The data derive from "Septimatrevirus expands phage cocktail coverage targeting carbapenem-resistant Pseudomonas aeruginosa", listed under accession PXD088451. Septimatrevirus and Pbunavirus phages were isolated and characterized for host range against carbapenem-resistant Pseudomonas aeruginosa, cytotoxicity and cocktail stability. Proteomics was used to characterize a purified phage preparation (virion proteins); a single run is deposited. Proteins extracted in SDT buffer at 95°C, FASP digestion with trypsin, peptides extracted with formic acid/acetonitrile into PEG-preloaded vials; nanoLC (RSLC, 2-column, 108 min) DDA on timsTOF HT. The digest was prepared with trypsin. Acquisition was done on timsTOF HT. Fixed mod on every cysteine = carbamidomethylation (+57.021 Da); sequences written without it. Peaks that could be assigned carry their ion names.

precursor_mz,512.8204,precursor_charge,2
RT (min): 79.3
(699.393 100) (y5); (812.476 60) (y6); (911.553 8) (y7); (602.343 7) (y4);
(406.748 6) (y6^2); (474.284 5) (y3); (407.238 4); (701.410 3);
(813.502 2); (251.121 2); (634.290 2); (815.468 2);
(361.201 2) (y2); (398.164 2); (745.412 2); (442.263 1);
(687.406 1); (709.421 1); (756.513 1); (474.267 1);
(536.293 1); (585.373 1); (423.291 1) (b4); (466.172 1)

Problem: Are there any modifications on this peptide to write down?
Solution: No.

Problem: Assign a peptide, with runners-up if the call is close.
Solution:
1. IVLPQIWR [near certain, 99%]